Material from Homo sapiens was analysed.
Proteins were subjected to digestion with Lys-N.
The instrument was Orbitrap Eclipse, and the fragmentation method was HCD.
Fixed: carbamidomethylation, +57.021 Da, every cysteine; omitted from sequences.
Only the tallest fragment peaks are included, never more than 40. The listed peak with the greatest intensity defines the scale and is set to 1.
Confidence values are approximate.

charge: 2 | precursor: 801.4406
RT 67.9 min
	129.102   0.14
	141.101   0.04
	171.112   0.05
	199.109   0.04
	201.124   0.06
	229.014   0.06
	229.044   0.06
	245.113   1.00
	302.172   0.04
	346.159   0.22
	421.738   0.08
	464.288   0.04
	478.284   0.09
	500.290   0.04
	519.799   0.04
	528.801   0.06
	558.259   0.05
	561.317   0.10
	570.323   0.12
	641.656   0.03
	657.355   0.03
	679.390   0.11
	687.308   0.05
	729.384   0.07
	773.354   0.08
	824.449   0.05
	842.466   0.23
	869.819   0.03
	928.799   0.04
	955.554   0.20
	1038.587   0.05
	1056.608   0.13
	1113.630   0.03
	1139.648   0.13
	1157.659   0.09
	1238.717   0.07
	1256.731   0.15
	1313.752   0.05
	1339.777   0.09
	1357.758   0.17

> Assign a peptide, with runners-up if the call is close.
* KGISQTNLITTVTPE - 99%

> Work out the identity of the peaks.
245.113 -> y2 | 346.159 -> y3 | 729.384 -> b7 | 842.466 -> b8 | 421.738 -> b8^2 | 955.554 -> b9 | 478.284 -> b9^2 | 1056.608 -> b10 | 528.801 -> b10^2 | 1157.659 -> b11 | 1256.731 -> b12 | 1357.758 -> b13 | 679.390 -> b13^2 | 824.449 -> b8-H2O | 1038.587 -> b10-H2O | 519.799 -> b10-H2O^2 | 1139.648 -> b11-H2O | 570.323 -> b11-H2O^2 | 1238.717 -> b12-H2O | 1339.777 -> b13-H2O | 171.112 -> internal GI | 199.109 -> internal TP | 201.124 -> internal IS | 302.172 -> internal TTV

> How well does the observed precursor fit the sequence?
Error in ppm: -0.3 (calculated m/z 801.4409).